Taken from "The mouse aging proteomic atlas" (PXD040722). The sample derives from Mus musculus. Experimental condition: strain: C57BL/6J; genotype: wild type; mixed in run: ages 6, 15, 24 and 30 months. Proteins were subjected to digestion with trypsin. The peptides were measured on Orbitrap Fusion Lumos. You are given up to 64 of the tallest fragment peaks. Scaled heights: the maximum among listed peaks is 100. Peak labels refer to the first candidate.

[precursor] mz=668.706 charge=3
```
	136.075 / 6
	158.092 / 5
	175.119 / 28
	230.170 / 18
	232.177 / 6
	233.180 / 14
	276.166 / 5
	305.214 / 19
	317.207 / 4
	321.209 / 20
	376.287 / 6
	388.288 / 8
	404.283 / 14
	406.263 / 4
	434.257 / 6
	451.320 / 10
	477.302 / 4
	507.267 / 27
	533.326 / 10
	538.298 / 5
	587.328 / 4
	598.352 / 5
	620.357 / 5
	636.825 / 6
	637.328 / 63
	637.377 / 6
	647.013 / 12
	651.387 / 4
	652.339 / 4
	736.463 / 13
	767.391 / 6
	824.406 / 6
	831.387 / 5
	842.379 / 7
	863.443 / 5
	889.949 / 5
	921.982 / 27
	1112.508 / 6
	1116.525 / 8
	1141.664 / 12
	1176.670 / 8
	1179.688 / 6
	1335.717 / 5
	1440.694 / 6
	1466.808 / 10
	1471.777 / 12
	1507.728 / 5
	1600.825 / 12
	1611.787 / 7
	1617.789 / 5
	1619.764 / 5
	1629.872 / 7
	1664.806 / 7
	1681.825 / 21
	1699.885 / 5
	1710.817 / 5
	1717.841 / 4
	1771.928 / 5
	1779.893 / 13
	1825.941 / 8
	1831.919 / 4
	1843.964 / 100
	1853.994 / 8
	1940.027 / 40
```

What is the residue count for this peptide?
The peptide has 12 residues.

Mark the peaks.
y1 +R = 175.119, y2 +T = 276.166, y4 +YV = 538.298, y5 +N = 652.339, y7 +GK[TMTpro] = 1141.664, y10 +SNE = 1471.777, y11 +E = 1600.825, b1 +[TMTpro]-V = 404.283, b2 +E = 533.326, b3 +S = 620.357, b5 +NE = 863.443, b8 +GK[TMTpro]N = 1466.808, b9 +Y = 1629.872, y1-NH3 = 158.092, a1 = 376.287, immonium Y = 136.075, whole tag = 305.214

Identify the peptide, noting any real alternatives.
[TMTpro]-VESNEGK[TMTpro]NYVTR, probability 99%

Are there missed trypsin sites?
n = 1; after K7.

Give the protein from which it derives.
Complement component C8 beta chain (C8b, Q8BH35), residues 269 to 280 (other genes whose proteins hold it: 1).

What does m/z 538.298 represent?
m/z 538.298: y4, the last 4 residues (YVTR), charge 1+.